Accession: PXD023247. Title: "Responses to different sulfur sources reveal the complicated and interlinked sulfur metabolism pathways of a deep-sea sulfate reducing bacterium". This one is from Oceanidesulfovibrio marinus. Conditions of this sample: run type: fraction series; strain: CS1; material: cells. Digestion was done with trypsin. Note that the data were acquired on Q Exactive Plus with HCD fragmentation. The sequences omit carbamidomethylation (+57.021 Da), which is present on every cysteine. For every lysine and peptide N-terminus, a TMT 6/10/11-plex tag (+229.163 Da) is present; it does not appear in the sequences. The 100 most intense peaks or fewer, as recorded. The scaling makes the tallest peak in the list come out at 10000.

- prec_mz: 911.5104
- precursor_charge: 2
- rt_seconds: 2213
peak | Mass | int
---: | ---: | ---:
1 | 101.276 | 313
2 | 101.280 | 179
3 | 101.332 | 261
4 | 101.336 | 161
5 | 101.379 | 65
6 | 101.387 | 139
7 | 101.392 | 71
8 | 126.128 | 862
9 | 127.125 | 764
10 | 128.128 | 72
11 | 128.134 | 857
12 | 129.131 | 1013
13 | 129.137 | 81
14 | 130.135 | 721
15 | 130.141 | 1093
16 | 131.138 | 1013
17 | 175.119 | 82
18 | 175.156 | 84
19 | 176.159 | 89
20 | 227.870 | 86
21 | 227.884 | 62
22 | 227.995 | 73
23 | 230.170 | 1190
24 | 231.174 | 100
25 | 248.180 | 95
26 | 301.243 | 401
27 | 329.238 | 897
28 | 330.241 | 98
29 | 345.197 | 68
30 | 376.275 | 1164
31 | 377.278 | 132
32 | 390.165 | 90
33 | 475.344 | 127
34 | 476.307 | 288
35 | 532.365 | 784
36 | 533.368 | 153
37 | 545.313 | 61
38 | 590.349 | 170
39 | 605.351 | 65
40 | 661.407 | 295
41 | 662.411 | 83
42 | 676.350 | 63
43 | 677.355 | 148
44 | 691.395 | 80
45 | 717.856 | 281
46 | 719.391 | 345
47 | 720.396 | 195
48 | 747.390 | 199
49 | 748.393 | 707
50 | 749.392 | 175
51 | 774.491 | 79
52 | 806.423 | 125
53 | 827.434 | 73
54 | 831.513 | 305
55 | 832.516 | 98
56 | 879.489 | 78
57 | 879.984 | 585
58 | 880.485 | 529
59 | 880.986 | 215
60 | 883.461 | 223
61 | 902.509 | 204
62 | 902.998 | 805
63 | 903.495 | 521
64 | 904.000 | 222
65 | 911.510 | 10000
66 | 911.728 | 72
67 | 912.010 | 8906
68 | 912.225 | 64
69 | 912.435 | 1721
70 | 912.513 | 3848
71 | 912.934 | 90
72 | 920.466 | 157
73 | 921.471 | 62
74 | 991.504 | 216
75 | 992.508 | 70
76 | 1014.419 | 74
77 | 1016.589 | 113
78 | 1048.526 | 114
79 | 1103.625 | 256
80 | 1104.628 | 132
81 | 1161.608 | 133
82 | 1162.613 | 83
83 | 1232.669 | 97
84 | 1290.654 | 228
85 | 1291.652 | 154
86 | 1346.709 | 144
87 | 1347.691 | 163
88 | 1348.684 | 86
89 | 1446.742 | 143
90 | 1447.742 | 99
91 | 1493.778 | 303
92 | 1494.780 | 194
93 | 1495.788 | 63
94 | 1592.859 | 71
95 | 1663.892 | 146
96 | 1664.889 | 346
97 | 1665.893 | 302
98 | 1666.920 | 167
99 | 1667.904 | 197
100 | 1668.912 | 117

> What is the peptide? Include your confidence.
VFNESNAGLEGVK [0.99]

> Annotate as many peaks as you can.
376.275 is y1 | 475.344 is y2 | 532.365 is y3 | 661.407 is y4 | 774.491 is y5 | 831.513 is y6 | 1016.589 is y8 | 1103.625 is y9 | 1232.669 is y10 | 1346.709 is y11 | 1493.778 is y12 | 747.390 is y12^2 | 329.238 is b1 | 476.307 is b2 | 590.349 is b3 | 719.391 is b4 | 806.423 is b5 | 920.466 is b6 | 991.504 is b7 | 1048.526 is b8 | 1161.608 is b9 | 1290.654 is b10 | 1446.742 is b12 | 301.243 is a1 | 691.395 is a4 | 902.509 is prec-H2O^2 | 902.998 is prec-NH3^2 | 911.510 is prec^2 | 230.170 is cleaved tag | 126.128 is reporter ion | 127.125 is reporter ion | 128.128 is reporter ion | 128.134 is reporter ion | 129.131 is reporter ion | 129.137 is reporter ion | 130.135 is reporter ion | 130.141 is reporter ion | 131.138 is reporter ion | 231.174 is cleaved tag iso1 | 330.241 is b1 iso1 | 377.278 is y1 iso1 | 533.368 is y3 iso1 | 662.411 is y4 iso1 | 720.396 is b4 iso1 | 832.516 is y6 iso1 | 903.495 is prec-NH3^2 iso1 | 904.000 is prec-NH3^2 iso2 | 912.010 is prec^2 iso1 | 912.513 is prec^2 iso2 | 921.471 is b6 iso1 | 992.508 is b7 iso1 | 1104.628 is y9 iso1 | 1162.613 is b9 iso1 | 1291.652 is b10 iso1 | 1447.742 is b12 iso1 | 1494.780 is y12 iso1 | 1495.788 is y12 iso2

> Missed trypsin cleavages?
The peptide contains none.